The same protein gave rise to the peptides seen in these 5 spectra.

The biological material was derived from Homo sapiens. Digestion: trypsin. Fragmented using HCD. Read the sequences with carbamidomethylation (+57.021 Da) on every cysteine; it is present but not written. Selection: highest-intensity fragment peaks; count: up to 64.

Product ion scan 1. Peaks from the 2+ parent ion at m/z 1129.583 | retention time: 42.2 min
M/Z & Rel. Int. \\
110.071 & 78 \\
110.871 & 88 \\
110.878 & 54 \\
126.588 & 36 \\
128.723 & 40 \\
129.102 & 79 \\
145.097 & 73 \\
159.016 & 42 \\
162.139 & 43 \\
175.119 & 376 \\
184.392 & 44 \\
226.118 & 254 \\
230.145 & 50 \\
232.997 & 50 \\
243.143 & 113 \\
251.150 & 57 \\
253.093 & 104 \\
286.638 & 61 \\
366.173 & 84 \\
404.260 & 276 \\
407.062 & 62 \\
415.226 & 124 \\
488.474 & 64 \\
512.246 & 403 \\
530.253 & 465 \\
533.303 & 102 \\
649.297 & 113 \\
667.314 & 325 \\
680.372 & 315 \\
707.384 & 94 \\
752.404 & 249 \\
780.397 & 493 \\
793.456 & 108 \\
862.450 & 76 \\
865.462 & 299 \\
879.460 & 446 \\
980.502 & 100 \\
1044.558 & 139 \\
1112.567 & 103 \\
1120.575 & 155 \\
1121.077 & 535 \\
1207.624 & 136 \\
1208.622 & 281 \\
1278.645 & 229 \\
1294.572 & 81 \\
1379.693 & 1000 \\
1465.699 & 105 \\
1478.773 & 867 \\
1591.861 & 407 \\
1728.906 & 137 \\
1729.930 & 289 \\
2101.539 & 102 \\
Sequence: TANKDHLVTAYNHLFETKR
Match confidence: firm, 99%
Labelled peaks: 175.119 y1, 404.260 y3, 533.303 y4, 680.372 y5, 793.456 y6, 1044.558 y8, 1207.624 y9, 1278.645 y10, 1379.693 y11, 1478.773 y12, 1591.861 y13, 1728.906 y14, 415.226 b4, 530.253 b5, 667.314 b6, 780.397 b7, 879.460 b8, 980.502 b9, 1465.699 b13, 512.246 b5-H2O, 649.297 b6-H2O, 862.450 b8-NH3, 145.097 a2, 752.404 a7, 1120.575 p-H2O++, 1121.077 p-NH3++, 243.143 internal NK, 251.150 internal HL, 253.093 internal DH, 110.071 imm H

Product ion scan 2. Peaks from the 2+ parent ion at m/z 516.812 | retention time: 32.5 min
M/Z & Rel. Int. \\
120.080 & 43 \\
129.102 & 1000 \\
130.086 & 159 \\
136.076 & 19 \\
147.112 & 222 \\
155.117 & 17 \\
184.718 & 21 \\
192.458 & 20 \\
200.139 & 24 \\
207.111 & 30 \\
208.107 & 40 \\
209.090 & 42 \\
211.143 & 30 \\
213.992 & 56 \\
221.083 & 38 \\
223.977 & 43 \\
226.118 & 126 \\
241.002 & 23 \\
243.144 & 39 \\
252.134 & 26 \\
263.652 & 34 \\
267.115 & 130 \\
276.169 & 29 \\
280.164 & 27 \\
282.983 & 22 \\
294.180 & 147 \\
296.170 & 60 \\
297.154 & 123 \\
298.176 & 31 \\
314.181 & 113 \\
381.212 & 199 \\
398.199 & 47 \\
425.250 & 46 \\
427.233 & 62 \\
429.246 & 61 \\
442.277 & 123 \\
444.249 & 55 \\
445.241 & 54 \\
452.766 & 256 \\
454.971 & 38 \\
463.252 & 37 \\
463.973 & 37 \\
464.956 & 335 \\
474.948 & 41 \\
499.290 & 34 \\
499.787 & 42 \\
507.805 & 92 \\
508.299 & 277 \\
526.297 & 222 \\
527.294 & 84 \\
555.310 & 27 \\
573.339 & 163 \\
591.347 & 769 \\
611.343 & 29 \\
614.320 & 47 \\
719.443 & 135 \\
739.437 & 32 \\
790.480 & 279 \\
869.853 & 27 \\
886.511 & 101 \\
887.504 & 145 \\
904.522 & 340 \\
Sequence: KNAKPLSFK
Match confidence: firm, 99%
Labelled peaks: 147.112 y1, 294.180 y2, 381.212 y3, 591.347 y5, 719.443 y6, 790.480 y7, 904.522 y8, 452.766 y8++, 243.144 b2, 314.181 b3, 442.277 b4, 739.437 b7, 886.511 b8, 129.102 y1-H2O, 130.086 y1-NH3, 276.169 y2-H2O, 573.339 y5-H2O, 887.504 y8-NH3, 444.249 y8-NH3++, 226.118 b2-NH3, 296.170 b3-H2O, 297.154 b3-NH3, 425.250 b4-NH3, 507.805 p-H2O++, 508.299 p-NH3++, 200.139 internal AK, 211.143 internal PL, 280.164 internal PLS-H2O, 298.176 internal PLS, 445.241 internal PLSF, 120.080 imm F

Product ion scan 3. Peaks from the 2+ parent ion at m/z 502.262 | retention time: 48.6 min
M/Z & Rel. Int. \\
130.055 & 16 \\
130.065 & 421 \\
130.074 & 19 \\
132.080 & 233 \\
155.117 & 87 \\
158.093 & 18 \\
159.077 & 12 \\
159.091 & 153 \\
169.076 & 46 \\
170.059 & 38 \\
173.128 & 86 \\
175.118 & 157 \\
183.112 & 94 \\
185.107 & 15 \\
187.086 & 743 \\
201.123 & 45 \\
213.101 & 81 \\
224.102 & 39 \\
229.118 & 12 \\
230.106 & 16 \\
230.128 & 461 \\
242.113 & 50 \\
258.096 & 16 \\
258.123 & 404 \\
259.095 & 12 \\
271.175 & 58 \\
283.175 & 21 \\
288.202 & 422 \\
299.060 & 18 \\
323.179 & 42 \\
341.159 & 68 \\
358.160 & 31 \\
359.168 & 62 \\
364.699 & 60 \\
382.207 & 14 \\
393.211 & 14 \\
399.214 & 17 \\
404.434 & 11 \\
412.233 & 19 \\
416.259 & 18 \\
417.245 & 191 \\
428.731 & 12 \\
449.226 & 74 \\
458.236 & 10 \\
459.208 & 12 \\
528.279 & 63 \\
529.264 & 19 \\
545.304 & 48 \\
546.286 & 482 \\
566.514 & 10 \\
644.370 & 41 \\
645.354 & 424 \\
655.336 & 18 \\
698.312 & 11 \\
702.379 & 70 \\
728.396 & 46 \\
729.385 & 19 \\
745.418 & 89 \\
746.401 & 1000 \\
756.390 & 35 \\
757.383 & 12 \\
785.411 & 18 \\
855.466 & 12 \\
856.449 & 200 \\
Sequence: AWTVEQ(+0.98)LR
Match confidence: firm, 99%
Labelled peaks: 175.118 y1, 288.202 y2, 417.245 y3, 546.286 y4, 645.354 y5, 323.179 y5++, 746.401 y6, 258.123 b2, 359.168 b3, 458.236 b4, 158.093 y1-NH3, 271.175 y2-NH3, 528.279 y4-H2O, 529.264 y4-NH3, 728.396 y6-H2O, 364.699 y6-H2O++, 341.159 b3-H2O, 698.312 b6-H2O, 230.128 a2, 173.128 internal TV-CO, 183.112 internal TV-H2O, 201.123 internal TV, 229.118 internal VE, 358.160 internal VEQ(+0.98), 459.208 internal TVEQ(+0.98), 159.091 imm W

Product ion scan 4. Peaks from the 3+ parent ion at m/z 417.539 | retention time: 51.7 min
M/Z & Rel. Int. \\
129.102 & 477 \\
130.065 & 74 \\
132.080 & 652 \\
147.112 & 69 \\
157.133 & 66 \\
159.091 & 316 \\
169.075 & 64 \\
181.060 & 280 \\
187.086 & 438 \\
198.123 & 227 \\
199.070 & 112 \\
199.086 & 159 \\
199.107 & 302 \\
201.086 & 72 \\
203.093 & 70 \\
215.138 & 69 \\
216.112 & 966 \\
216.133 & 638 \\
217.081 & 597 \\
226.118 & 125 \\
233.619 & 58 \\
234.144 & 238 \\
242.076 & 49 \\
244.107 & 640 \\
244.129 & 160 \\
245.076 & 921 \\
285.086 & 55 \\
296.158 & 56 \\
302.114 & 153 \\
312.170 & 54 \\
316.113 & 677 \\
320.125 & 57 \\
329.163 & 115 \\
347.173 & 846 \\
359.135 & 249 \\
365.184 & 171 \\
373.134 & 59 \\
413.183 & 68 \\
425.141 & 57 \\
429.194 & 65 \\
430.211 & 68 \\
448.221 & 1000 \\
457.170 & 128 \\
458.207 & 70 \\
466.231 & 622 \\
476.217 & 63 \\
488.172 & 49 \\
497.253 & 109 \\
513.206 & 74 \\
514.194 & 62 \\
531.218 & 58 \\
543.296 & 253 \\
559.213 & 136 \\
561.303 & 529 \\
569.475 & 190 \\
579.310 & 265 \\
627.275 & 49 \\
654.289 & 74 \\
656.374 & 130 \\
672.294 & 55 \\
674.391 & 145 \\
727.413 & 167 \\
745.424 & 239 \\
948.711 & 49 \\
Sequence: GWDEALLTMSK
Match confidence: firm, 99%
Labelled peaks: 147.112 y1, 234.144 y2, 365.184 y3, 466.231 y4, 233.619 y4++, 579.310 y5, 244.107 b2, 359.135 b3, 488.172 b4, 559.213 b5, 672.294 b6, 129.102 y1-H2O, 216.133 y2-H2O, 347.173 y3-H2O, 448.221 y4-H2O, 561.303 y5-H2O, 674.391 y6-H2O, 745.424 y7-H2O, 654.289 b6-H2O, 216.112 a2, 531.218 a5, 201.086 internal EA, 215.138 internal LT, 217.081 internal DE-CO, 245.076 internal DE, 302.114 internal WD, 316.113 internal DEA, 320.125 internal TMS, 429.194 internal DEAL, 159.091 imm W

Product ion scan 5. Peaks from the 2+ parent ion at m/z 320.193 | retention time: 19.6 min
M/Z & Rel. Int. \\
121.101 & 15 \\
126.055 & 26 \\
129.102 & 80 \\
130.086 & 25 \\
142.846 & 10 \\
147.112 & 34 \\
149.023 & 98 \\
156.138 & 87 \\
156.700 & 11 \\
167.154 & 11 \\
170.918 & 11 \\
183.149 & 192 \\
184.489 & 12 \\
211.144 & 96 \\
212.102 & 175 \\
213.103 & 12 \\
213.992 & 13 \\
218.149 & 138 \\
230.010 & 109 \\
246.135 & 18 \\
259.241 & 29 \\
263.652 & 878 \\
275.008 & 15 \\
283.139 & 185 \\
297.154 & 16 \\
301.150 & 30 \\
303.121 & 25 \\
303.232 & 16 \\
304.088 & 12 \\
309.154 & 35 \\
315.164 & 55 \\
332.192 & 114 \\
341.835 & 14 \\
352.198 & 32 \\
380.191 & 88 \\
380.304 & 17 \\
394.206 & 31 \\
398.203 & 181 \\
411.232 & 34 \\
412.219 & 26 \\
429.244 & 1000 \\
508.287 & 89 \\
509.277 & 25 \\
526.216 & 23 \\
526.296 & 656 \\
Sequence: IPPNAK
Match confidence: firm, 99%
Labelled peaks: 147.112 y1, 218.149 y2, 332.192 y3, 429.244 y4, 526.296 y5, 263.652 y5++, 211.144 b2, 129.102 y1-H2O, 130.086 y1-NH3, 315.164 y3-NH3, 411.232 y4-H2O, 412.219 y4-NH3, 183.149 a2, 212.102 internal PN, 283.139 internal PNA, 309.154 internal PPN, 380.191 internal PPNA

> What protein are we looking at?
Peptidyl-prolyl cis-trans isomerase FKBP3 (FKBP3, Q00688).

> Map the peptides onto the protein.
AWTVEQLR (9-16), TANKDHLVTAYNHLFETKR (53-71), KNAKPLSFK (157-165), GWDEALLTMSK (174-184), IPPNAK (208-213).

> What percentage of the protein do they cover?
Coverage by residue: 53 of 224 (24%).